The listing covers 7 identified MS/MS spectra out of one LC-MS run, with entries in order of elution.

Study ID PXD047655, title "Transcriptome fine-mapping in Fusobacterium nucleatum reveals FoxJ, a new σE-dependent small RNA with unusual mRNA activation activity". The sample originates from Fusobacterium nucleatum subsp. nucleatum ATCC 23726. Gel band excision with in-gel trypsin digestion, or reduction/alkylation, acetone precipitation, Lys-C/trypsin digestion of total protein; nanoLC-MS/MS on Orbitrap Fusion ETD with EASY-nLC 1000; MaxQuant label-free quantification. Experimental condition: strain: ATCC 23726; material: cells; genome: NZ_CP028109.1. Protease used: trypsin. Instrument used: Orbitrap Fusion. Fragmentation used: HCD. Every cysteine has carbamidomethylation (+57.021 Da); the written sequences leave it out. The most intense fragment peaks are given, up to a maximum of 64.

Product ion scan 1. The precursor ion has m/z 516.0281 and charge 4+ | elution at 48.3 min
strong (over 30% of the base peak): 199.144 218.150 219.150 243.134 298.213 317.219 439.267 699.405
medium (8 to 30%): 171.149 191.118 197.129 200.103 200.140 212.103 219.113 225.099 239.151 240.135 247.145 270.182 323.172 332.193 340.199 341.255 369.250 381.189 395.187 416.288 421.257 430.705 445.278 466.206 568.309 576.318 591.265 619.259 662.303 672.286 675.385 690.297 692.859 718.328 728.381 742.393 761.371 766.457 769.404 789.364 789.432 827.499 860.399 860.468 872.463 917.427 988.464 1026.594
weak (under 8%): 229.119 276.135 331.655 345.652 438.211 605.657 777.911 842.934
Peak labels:
y6: 699.405
y7: 827.499
y9: 1026.594
y12++: 675.385
y16++: 872.463
y17+++: 605.657
b2: 247.145
y2-H2O: 243.134
b16-NH3++: 842.934
a2: 219.150
internal AGA: 200.103
internal FAG: 276.135
internal KPN: 340.199
internal PNKV: 439.267
internal PNKVE: 568.309
Suggested sequence: VFAGAEHSHVAQKPNKVEL
Probability correct: 0.90
Next best: n/a
Bonds covered: 6 of 18

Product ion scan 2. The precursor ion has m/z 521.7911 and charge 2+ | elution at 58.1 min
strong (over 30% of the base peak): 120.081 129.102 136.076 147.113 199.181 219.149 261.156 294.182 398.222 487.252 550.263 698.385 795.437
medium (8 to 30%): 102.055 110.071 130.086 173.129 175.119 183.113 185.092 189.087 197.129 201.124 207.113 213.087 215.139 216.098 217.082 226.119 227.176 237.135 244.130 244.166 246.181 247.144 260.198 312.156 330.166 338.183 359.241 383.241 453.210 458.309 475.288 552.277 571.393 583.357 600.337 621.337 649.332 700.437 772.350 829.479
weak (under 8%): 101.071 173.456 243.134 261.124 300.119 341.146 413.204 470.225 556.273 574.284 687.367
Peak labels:
y1: 147.113
y2: 261.156
y4: 487.252
y4++: 244.130
y5: 600.337
b2: 201.124
b3: 330.166
y1-H2O: 129.102
y1-NH3: 130.086
y4-NH3: 470.225
b2-H2O: 183.113
b3-H2O: 312.156
a2: 173.129
imm. E: 102.055
Suggested sequence: LSEILPENK
Probability correct: 0.95
Next best: n/a
Bonds covered: 6 of 8
Looks chimeric with: FVPDSLHVK (2+), giving y2 246.181, b2 247.144, y3 383.241, y5 583.357, y6 698.385, y7 795.437

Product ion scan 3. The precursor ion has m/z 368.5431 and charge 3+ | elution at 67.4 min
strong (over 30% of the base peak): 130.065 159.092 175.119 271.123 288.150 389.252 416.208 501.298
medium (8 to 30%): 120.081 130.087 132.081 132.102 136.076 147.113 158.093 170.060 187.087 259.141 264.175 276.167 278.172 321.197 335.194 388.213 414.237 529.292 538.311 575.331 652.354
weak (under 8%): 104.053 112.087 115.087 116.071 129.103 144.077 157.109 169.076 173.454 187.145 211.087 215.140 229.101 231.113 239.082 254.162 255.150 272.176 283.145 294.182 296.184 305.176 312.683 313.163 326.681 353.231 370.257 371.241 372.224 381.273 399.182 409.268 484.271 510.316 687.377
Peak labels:
y1: 175.119
y2: 276.167
y3: 389.252
y4: 575.331
b2: 288.150
b3: 416.208
b4: 529.292
y1-H2O: 157.109
y1-NH3: 158.093
y2-NH3: 259.141
y3-H2O: 371.241
y3-NH3: 372.224
b2-NH3: 271.123
b3-NH3: 399.182
a3: 388.213
a4: 501.298
internal IT-CO: 187.145
internal IT: 215.140
imm. M: 104.053
imm. R-NH3: 112.087
imm. W: 159.092
Suggested sequence: MRQLWITR
Probability correct: 0.99
Next best: n/a
Bonds covered: 6 of 7

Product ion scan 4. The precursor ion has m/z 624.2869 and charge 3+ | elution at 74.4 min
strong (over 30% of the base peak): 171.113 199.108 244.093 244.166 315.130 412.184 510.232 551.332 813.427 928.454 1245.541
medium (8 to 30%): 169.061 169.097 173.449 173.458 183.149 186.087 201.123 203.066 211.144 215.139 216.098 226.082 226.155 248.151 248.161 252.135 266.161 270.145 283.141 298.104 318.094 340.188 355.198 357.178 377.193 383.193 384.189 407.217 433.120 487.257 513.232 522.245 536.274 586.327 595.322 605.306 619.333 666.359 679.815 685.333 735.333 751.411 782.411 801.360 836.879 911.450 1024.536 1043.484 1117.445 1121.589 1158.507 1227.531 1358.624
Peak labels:
y2: 248.161
y4: 551.332
y5: 666.359
y6: 813.427
y6++: 407.217
y7: 928.454
y8: 1043.484
y8++: 522.245
y9: 1158.507
y10: 1245.541
y11: 1358.624
y11++: 679.815
y13++: 801.360
y14++: 836.879
b2: 199.108
b3: 270.145
b4: 384.189
b5: 513.232
y10-H2O: 1227.531
y12-H2O++: 735.333
b3-H2O: 252.135
a2: 171.113
internal PA: 169.097
internal AN: 186.087
internal IS: 201.123
internal SD: 203.066
internal NE-CO: 216.098
internal NE-H2O: 226.082
internal NE: 244.093
internal PAN: 283.141
internal ANE: 315.130
internal SDD: 318.094
internal NEI: 357.178
internal PANE: 412.184
internal SDDD: 433.120
Suggested sequence: TPANEISDDDFDRFTK
Probability correct: 0.99
Next best: n/a
Bonds covered: 12 of 15
Looks chimeric with: HKEDIKPLEFVYEPK (3+), giving y2 244.166, b2 266.161, b4 510.232, y4 536.274, b6 751.411, y6 782.411, y7 911.450, y8 1024.536, y9 1121.589

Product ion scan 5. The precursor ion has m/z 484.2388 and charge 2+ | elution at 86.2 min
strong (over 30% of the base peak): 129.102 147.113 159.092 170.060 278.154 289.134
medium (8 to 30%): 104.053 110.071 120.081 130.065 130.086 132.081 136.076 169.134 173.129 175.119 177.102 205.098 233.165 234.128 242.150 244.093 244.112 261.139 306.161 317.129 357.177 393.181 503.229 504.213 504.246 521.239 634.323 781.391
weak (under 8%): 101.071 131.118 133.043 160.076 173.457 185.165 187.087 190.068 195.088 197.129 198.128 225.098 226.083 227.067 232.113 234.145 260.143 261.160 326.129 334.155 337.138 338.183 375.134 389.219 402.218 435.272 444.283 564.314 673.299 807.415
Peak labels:
y1: 147.113
y2: 278.154
y3: 393.181
y4: 521.239
y5: 634.323
y6: 781.391
b2: 334.155
y1-H2O: 129.102
y1-NH3: 130.086
y2-H2O: 260.143
y4-H2O: 503.229
y4-NH3: 504.213
b5-NH3: 673.299
a2: 306.161
internal FI-CO: 233.165
internal IQ: 242.150
internal QD: 244.093
internal FI: 261.160
internal IQD: 357.177
internal QDM: 375.134
internal FIQ: 389.219
internal FIQD: 504.246
imm. Q: 101.071
imm. M: 104.053
imm. F: 120.081
imm. W: 159.092
Suggested sequence: WFIQDMK
Probability correct: 0.99
Next best: n/a
Bonds covered: 6 of 6

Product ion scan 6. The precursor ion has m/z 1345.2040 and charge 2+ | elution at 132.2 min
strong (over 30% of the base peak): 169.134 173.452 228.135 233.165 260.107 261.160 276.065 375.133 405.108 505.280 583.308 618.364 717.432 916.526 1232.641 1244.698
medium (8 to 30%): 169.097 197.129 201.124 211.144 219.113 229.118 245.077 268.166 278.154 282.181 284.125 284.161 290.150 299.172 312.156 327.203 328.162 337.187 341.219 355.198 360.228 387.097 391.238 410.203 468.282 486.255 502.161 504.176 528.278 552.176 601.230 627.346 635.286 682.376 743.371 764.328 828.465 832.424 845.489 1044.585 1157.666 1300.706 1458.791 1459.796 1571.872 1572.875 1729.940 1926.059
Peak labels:
y2: 278.154
y3: 391.238
y4: 505.280
y5: 618.364
y6: 717.432
y7: 845.489
y8: 916.526
y9: 1044.585
y10: 1157.666
y11: 1244.698
y13: 1458.791
y14: 1571.872
y16: 1729.940
y18: 1926.059
b2: 261.160
b3: 360.228
b5: 635.286
b6: 764.328
y7-NH3: 828.465
a2: 233.165
internal PVS: 284.161
internal AQV: 299.172
internal VLN: 327.203
internal QAQ: 328.162
internal QVL: 341.219
internal PVSA: 355.198
internal VCD: 375.133
internal CDE-H2O: 387.097
internal CDE: 405.108
internal PVSAL: 468.282
internal CDEP: 502.161
internal VCDE: 504.176
internal PVSALD: 583.308
y13 M+1: 1459.796
y14 M+1: 1572.875
Suggested sequence: FIVCDEPVSALDVSIQAQVLNLMK
Probability correct: 0.99
Next best: n/a
Bonds covered: 17 of 23

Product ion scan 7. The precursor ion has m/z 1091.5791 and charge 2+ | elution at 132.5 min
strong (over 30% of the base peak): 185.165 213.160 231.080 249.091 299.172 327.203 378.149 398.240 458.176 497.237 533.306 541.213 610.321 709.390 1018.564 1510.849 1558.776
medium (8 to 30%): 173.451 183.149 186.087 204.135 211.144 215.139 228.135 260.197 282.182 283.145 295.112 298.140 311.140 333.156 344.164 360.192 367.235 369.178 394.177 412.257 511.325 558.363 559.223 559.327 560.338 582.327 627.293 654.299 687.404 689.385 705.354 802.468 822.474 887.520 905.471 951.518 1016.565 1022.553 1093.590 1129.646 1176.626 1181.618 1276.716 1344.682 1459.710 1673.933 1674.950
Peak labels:
y2: 204.135
y6: 560.338
y7: 689.385
y8: 802.468
y15: 1510.849
b2: 311.140
b3: 458.176
b4: 559.223
b3-CH4SO: 394.177
b4-H2O: 541.213
b5-H2O: 654.299
a2: 283.145
internal PEA: 298.140
internal PEAA: 369.178
internal AQLV: 412.257
internal PEAAQ: 497.237
internal PEAAQL: 610.321
Suggested sequence: YFM(+15.99)TIPEAAQLVIEAATIGK
Probability correct: 0.90
Next best: n/a
Bonds covered: 8 of 19
Looks chimeric with: LVLNAIVDYYLTVGDTIGSR (2+), giving b2 213.160, b5 511.325, y5 533.306, y7 705.354, y9 905.471, y11 1181.618, y12 1344.682, y13 1459.710, y14 1558.776